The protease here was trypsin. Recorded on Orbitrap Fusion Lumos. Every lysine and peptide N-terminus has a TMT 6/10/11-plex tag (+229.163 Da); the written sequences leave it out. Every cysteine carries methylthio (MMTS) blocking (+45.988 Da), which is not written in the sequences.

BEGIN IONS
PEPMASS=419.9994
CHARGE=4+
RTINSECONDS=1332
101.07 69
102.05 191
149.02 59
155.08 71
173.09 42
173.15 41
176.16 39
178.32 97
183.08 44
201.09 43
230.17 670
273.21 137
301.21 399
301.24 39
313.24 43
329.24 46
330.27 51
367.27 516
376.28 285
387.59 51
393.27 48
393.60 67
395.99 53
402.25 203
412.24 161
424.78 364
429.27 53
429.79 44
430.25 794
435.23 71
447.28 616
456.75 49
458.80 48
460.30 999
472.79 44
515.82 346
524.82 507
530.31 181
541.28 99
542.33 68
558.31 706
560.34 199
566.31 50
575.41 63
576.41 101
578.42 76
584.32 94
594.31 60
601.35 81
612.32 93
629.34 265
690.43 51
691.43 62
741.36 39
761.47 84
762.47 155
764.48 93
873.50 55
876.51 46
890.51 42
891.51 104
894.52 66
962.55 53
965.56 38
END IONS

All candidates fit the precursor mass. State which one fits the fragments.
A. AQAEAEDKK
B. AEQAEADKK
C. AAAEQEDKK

B - AEQAEADKK.

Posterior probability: 99%
Ions assigned:
y4++	460.30
b2	430.25
b3	558.31
tag ion	230.17
y2++	367.27
y5++	524.82
b1	301.21
y3++	424.78
y5-H2O++	515.82
y1	376.28
b4	629.34
a2	402.25
y6++	560.34
imm(E)	102.05
a3	530.31
b2-H2O	412.24
a1	273.21
b3-NH3	541.28
b4-NH3	612.32
a4	601.35
imm(Q)	101.07
int. AE-H2O	183.08
int. AE	201.09
int. AE-CO	173.09
b5-NH3	741.36